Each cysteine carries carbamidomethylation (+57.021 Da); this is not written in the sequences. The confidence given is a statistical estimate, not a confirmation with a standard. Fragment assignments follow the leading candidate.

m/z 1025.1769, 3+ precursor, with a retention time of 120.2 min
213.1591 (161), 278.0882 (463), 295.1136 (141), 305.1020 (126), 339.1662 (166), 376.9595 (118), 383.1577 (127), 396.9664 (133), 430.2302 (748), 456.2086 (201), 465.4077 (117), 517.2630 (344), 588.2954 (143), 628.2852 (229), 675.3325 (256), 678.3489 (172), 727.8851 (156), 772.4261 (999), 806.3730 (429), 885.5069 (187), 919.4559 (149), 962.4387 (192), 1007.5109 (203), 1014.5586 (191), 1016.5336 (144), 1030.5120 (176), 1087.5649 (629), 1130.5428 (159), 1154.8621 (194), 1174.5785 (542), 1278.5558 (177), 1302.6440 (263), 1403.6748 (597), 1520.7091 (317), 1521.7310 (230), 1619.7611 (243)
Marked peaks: 772.4261: y8, 1087.5649: b10-NH3, 1520.7091: y14, 1619.7611: y15, 1007.5109: b9, 456.2086: internal-PSGVD, 1014.5586: y10, 885.5069: y9, 1030.5120: b18 2+, 678.3489: b12 2+, 213.1591: b2, 727.8851: b13 2+
Assignment: IVFKNNAGYPHNVVFDEDEIPSGVDVAK
Reliability: high
Mods: none; Molecular formula: C139H209N35O44; Theoretical neutral mass: 3072.5193 Da; Mass error: -3.4 ppm; Bond coverage: 8 of 27; From protein: Plastocyanin major isoform, chloroplastic (DRT112, P42699); Protein positions: 95-122; Taxon: Arabidopsis thaliana; Measured neutral mass: 3072.509 Da

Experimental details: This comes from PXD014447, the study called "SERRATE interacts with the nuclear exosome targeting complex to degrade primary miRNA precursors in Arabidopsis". Taxonomy: Arabidopsis thaliana. Flowers ground in liquid nitrogen, lysed, anti-GFP or anti-FLAG magnetic microbead IP (μMACS), elution, trypsin digestion; nanoLC-MS/MS on EASY-nanoLC-1000 with Q Exactive Plus; Mascot/Proline, spectral counting. Enzyme used for proteolysis: trypsin.